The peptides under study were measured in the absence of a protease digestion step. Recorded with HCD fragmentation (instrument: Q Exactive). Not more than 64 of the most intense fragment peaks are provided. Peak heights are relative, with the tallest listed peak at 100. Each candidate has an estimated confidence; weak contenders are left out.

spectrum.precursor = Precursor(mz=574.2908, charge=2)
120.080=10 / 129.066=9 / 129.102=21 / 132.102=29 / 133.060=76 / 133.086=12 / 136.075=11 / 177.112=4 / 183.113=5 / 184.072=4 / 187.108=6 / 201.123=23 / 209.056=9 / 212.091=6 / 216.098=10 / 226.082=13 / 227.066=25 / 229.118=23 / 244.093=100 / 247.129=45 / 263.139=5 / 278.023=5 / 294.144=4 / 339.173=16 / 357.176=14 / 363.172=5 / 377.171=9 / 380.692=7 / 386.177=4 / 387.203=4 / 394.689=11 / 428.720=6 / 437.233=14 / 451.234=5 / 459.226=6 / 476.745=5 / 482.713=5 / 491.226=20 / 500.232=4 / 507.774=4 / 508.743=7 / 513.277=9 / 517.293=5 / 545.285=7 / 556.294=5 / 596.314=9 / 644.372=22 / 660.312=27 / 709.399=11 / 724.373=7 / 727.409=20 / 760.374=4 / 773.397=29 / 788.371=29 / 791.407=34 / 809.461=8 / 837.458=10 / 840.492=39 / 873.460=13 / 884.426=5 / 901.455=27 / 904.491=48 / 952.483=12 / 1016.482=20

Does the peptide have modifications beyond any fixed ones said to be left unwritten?
Yes. On the peptide: oxidation on M4.

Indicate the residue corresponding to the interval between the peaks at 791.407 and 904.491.
The gap equals 113.084 and corresponds to leucine or isoleucine (L/I), which has a residue mass of 113.084.

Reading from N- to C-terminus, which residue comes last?
Leucine or isoleucine, L/I.

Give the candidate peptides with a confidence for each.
{"DQLM[+15.9949]RQLDL": "confident"}

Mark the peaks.
- y1, 132.102
- a2, 216.098
- b2-H2O, 226.082
- b2-NH3, 227.066
- y2-H2O, 229.118
- b2, 244.093
- y2, 247.129
- b3, 357.176
- b6-NH3(2+), 386.177
- y6-H2O(2+), 387.203
- b6(2+), 394.689
- b7(2+), 451.234
- b8-NH3(2+), 500.232
- y8-H2O(2+), 507.774
- b8(2+), 508.743
- internal RQLD, 513.277
- internal QLM[+15.9949]R, 545.285
- b5-CH4SO, 596.314
- y5, 644.372
- b5, 660.312
- b6-CH4SO, 724.373
- y6-CH4SO, 727.409
- a6, 760.374
- y6-H2O, 773.397
- b6, 788.371
- y6, 791.407
- b7-CH4SO, 837.458
- y7-CH4SO, 840.492
- a7, 873.460
- b7-NH3, 884.426
- b7, 901.455
- y7, 904.491
- b8-CH4SO, 952.483
- b8, 1016.482